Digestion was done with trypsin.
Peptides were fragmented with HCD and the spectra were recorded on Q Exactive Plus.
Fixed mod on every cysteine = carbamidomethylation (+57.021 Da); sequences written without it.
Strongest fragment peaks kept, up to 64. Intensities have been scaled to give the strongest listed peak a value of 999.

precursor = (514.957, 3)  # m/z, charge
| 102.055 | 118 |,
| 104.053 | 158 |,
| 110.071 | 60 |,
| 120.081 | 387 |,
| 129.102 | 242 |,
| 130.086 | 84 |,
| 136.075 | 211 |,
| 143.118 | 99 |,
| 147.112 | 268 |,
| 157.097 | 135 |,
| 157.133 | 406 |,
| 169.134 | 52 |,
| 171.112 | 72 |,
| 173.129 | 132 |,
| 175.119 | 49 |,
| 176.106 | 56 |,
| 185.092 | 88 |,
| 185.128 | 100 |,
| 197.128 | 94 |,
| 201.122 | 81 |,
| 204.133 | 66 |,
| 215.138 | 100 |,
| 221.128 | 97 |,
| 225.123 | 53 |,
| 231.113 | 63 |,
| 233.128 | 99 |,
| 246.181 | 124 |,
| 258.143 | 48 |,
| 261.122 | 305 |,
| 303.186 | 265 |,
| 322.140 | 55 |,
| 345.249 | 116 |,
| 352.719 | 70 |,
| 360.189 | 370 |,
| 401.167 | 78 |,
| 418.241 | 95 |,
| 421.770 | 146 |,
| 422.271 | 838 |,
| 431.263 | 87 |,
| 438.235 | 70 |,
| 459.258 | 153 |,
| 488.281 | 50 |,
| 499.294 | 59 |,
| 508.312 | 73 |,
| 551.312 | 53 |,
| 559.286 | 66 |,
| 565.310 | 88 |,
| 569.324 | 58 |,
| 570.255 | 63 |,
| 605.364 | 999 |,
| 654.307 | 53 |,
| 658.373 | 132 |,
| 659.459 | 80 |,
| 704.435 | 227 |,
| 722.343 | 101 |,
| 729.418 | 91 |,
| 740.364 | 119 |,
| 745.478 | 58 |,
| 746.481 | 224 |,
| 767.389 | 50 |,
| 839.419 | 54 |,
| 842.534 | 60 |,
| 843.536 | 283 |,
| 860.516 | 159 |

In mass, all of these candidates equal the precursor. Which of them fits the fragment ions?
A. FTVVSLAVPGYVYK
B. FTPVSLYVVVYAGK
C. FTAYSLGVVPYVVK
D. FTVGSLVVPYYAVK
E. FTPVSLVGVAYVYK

FTAYSLGVVPYVVK, choice C. Match counts for b and y ions: 1 for A, 3 for B, 13 for C, 2 for D and 1 for E.

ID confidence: 0.99
Peak identities: imm(F) (120.08) | y1-H2O (129.10) | y1-NH3 (130.09) | imm(Y) (136.08) | y1 (147.11) | y3++ (173.13) | a2 (221.13) | b2-H2O (231.11) | y2 (246.18) | int(SLG) (258.14) | y5++ (303.19) | int(AYS) (322.14) | y3 (345.25) | y6++ (352.72) | int(VPY) (360.19) | int(VVPY) (459.26) | y4 (508.31) | b5 (570.26) | y5 (605.36) | y6 (704.44) | b7-H2O (722.34) | b7 (740.36) | b8 (839.42) | y8 (860.52)